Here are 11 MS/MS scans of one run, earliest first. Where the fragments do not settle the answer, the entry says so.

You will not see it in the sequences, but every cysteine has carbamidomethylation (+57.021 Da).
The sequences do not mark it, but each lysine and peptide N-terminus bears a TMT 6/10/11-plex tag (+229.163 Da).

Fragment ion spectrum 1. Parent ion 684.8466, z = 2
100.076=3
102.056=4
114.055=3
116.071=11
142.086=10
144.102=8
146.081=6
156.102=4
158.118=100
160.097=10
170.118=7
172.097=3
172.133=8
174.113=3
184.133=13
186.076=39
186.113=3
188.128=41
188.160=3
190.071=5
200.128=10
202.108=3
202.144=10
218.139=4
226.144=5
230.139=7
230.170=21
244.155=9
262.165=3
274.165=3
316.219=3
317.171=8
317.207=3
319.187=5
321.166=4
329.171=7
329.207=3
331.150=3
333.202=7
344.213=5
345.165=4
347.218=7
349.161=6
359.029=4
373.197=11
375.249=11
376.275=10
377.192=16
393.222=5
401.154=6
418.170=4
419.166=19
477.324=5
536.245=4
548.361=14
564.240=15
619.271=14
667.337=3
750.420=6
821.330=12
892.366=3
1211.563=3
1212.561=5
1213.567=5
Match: NCDSDATK (prob. 90%)
Organism: Mus musculus
Peak labels:
cleaved tag 230.170
y3 548.361
b3 619.271
b5 821.330
y1 376.275
y5 750.420
b1 344.213
y2 477.324
b6 892.366
a1 316.219

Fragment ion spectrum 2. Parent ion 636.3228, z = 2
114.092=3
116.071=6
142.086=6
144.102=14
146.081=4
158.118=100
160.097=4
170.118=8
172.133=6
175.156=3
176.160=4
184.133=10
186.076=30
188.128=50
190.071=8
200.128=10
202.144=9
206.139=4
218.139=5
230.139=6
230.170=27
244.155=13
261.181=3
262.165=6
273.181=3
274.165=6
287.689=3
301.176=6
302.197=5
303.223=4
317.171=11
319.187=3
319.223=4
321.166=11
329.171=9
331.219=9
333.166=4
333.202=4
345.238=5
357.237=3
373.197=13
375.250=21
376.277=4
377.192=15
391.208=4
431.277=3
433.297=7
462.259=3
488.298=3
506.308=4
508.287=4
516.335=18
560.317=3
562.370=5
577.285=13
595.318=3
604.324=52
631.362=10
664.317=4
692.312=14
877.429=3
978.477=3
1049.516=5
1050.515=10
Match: TMDDM(ox)GK (prob. 90%)
Organism: Mus musculus
Peak labels:
parent-CH4SO 2+ 604.324
cleaved tag 230.170
y3-CH4SO 516.335
b4 692.312
b3 577.285
y4-CH4SO 631.362
b1 331.219
y2 433.297
a4 664.317
a1 303.223
y1 376.277
b2 462.259
y6-CH4SO 877.429

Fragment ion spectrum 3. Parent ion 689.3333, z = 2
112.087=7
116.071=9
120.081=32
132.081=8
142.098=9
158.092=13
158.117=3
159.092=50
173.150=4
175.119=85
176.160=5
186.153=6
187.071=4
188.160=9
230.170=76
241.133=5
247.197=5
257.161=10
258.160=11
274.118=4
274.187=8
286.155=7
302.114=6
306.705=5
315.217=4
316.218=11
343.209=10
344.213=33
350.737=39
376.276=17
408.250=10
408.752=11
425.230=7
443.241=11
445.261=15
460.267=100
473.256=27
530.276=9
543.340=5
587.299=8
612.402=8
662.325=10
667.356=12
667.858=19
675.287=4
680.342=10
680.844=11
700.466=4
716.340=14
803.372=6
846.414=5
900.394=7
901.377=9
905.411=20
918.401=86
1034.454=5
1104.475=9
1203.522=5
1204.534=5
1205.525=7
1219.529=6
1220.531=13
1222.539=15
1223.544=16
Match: NEGGESDWVR (prob. 99%)
Organism: Mus musculus
Peak labels:
y3 460.267
b7 918.401
y1 175.119
cleaved tag 230.170
immonium W 159.092
b1 344.213
b2 473.256
y8 905.411
a2 445.261
b5 716.340
y1-NH3 158.092
internal WV-CO 258.160
a1 316.218
y3-NH3 443.241
y2-NH3 257.161
y5 662.325
b8 1104.475
b3 530.276
b7-NH3 901.377
y2 274.187
b4 587.299
immonium R-NH3 112.087
internal WV 286.155
b7-H2O 900.394
internal DW 302.114
b6 803.372
y9 1034.454
internal EG 187.071
internal DW-CO 274.118

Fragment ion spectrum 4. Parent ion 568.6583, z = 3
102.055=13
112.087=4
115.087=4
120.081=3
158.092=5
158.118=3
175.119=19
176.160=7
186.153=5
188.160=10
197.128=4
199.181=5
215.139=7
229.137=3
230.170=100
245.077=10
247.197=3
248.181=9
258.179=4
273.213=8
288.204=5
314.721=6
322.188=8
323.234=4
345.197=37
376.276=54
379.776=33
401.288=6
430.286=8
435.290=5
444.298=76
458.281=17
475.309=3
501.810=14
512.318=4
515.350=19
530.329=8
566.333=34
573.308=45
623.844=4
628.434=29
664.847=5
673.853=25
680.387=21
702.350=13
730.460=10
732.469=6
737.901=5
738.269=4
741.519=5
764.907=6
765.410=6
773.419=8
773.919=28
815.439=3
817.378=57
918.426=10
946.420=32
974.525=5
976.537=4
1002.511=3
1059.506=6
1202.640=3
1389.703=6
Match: DVEELDEIRK (prob. 85%); or none of these (prob. 15%)
Organism: Mus musculus
Peak labels:
cleaved tag 230.170
y1 376.276
b3 573.308
b1 345.197
y7 2+ 566.333
y3-NH3 628.434
y9 2+ 680.387
y2-NH3 515.350
y6 2+ 501.810
b4 702.350
immonium E 102.055
b7 1059.506
y3-NH3 2+ 314.721
b9 2+ 664.847
y3 2+ 323.234
immonium R-NH3 112.087
y2-NH3 2+ 258.179
b5 815.439

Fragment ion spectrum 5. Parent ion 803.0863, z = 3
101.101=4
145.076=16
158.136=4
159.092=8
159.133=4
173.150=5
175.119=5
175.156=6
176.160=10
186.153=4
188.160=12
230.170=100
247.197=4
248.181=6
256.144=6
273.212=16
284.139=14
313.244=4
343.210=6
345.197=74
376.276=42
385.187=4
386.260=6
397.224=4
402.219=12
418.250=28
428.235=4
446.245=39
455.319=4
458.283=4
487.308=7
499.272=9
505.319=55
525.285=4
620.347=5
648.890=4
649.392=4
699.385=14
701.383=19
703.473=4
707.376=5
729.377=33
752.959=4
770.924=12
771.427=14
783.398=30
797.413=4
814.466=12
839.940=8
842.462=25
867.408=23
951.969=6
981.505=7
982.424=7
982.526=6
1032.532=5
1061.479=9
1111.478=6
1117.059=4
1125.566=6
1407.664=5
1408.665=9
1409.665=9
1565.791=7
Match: DTPWLPKEDCSDEK (prob. 99%)
Organism: Mus musculus
Peak labels:
cleaved tag 230.170
b1 345.197
y2 505.319
y1 376.276
b2 446.245
b4 729.377
y9 2+ 783.398
a2 418.250
b5 842.462
y5 867.408
a4 701.383
internal PKED 699.385
b9 2+ iso1 771.427
internal PW 284.139
b9 2+ 770.924
a5 814.466
y10 2+ 839.940
immonium W 159.092
y12 2+ 981.505
y2-H2O 487.308
y9 1565.791
y7 1111.478
b12 2+ 951.969
internal PW-CO 256.144
y4 707.376
y3 620.347
internal PK 455.319
parent-NH3 3+ 797.413
internal PWL 397.224
b7 2+ iso1 649.392
b2-H2O 428.235
b3-H2O 525.285
internal TPW 385.187
b7 2+ 648.890

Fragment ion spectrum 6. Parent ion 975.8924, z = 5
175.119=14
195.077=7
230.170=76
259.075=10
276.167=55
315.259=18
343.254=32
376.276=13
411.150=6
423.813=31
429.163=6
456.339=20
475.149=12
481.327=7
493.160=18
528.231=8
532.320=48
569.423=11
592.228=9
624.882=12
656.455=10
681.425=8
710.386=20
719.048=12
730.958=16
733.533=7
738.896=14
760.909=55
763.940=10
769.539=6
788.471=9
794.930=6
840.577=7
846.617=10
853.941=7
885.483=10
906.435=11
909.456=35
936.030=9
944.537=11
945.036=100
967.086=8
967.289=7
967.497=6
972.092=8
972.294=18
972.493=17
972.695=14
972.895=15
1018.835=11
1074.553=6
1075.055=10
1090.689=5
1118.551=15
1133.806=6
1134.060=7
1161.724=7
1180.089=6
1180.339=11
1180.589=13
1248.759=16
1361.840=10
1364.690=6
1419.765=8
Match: no confident match

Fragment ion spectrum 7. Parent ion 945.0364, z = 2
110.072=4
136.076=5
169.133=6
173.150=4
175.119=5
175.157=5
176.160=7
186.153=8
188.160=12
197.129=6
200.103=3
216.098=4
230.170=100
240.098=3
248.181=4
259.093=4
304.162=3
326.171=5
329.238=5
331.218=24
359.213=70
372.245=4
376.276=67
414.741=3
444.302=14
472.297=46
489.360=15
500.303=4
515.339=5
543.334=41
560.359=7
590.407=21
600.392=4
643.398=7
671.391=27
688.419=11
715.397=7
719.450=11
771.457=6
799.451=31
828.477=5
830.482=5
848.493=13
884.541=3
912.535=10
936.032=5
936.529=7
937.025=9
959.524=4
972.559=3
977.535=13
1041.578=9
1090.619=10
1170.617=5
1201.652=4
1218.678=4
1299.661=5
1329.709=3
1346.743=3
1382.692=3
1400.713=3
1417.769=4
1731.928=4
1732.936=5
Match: ELAQQIEEETIK (prob. 99%)
Organism: Mus musculus
Peak labels:
cleaved tag 230.170
b1 359.213
y1 376.276
b2 472.297
b3 543.334
b5 799.451
b4 671.391
a1 331.218
y3 590.407
y2 489.360
a2 444.302
y6 977.535
y5 848.493
y4 719.450
y7 1090.619
b6 912.535
parent-NH3 2+ iso1 937.025
b7 1041.578
parent-NH3 2+ 936.529
a4 643.398
a5 771.457
a3 515.339
parent-H2O 2+ 936.032
b8 1170.617
y5-H2O 830.482
b9 1299.661
y8 1218.678
y10 1417.769
y8-NH3 1201.652
y6-H2O 959.524
internal EE 259.093
b10-H2O 1382.692
y9 1346.743
a6 884.541
internal AQ 200.103
b10 1400.713
y9-NH3 1329.709

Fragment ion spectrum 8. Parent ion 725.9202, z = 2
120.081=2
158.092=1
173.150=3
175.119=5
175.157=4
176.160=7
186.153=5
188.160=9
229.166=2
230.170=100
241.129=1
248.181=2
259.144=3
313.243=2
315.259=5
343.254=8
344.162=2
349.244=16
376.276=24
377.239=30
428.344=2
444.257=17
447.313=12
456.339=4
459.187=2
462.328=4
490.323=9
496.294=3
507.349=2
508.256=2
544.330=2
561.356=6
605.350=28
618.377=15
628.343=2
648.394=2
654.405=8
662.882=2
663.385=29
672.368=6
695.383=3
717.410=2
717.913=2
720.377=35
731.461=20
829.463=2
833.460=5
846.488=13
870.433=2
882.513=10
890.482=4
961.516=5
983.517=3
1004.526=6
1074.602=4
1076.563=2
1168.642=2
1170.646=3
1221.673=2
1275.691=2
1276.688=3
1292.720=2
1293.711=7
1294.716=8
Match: FLDDLGNAK (prob. 99%)
Organism: Mus musculus
Peak labels:
cleaved tag 230.170
b4 720.377
b1 377.239
b3 605.350
y1 376.276
y5 731.461
a1 349.244
y4 618.377
y6 846.488
y2 447.313
b2 490.323
y3 561.356
b7 1004.526
b5 833.460
y7 961.516
a2 462.328
y8 1074.602
b6 890.482
parent-NH3 2+ iso1 717.913
y3-NH3 544.330
parent-NH3 2+ 717.410
immonium F 120.081
y6-NH3 829.463

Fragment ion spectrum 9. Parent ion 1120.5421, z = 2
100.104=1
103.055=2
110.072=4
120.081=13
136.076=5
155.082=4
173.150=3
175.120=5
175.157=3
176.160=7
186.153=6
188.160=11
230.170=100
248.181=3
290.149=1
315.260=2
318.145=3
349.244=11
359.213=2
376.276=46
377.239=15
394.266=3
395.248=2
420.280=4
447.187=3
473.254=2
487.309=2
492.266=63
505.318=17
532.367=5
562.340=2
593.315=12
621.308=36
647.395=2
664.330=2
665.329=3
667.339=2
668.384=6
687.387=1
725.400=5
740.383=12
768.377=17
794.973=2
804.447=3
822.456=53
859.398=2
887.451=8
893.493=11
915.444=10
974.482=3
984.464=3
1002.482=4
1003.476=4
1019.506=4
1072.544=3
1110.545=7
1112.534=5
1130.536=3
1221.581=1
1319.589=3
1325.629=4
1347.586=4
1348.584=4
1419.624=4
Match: FDEFFSQGCAPGYEK (prob. 99%)
Peak labels:
cleaved tag 230.170
b2 492.266
y5 822.456
y1 376.276
b3 621.308
b4 768.377
y2 505.318
b1 377.239
immonium F 120.081
a4 740.383
a3 593.315
a1 349.244
y6 893.493
b5 915.444
a5 887.451
y8 1110.545
y3 668.384
immonium Y 136.076
b7-H2O 1112.534
y4 725.400
b9 iso1 1348.584
b9 1347.586
internal PG 155.082
b6 1002.482
y10 1325.629
internal PGY 318.145
internal PGYE 447.187
a9 1319.589
b7 1130.536
b6-H2O 984.464
y5-H2O 804.447
a6 974.482
y2-H2O 487.309
y9-NH3 1221.581

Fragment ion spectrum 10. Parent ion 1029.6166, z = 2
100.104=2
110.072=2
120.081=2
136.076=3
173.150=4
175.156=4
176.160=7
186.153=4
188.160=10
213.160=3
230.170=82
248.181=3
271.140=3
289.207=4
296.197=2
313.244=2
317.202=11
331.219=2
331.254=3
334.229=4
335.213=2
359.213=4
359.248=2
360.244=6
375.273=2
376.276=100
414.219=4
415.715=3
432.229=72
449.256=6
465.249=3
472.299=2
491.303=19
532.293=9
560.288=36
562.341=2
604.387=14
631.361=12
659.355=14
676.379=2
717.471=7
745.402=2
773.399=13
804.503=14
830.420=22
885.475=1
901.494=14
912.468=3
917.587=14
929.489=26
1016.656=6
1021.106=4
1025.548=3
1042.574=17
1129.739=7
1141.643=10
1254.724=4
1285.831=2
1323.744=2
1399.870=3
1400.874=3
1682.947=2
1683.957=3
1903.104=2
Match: SDQVNGVLVLSLLDK (prob. 99%)
Organism: Mus musculus
Peak labels:
y1 376.276
cleaved tag 230.170
b2 432.229
b3 560.288
b7 929.489
b6 830.420
y2 491.303
b8 1042.574
y6 917.587
b4 659.355
a7 901.494
y3 604.387
y5 804.503
b5 773.399
a4 631.361
b1 317.202
b9 1141.643
a3 532.293
y8 1129.739
y4 717.471
y7 1016.656
b10 1254.724
parent-NH3 2+ 1021.106
a1 289.207
b2-H2O 414.219
y11 iso1 1400.874
b8-NH3 1025.548
internal VNG 271.140
b7-NH3 912.468
b14 iso1 1683.957
internal VL 213.160
y11 1399.870
y10 1285.831
y1-NH3 359.248
a5 745.402
b14 1682.947
b11-H2O 1323.744

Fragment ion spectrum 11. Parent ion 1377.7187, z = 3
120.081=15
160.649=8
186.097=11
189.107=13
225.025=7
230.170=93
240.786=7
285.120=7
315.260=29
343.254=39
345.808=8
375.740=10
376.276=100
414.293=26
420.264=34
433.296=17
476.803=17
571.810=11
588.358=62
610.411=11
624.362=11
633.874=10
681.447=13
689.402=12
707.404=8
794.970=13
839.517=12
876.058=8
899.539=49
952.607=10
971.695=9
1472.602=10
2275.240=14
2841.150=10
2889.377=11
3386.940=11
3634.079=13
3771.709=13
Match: IAPVASALETTFDVVAAFSGVDLEGGTCSHPLTPDK (prob. 90%)
Organism: Mus musculus
Peak labels:
y1 376.276
cleaved tag 230.170
y3 588.358
y6 899.539
b1 343.254
a1 315.260
b2 414.293
immonium F 120.081
b5 681.447
y4 689.402
b7 839.517
b4 610.411
b8 952.607

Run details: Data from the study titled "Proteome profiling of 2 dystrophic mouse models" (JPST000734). Species sampled: Mus musculus. The proteins had been digested by trypsin. Acquired on Q Exactive with HCD.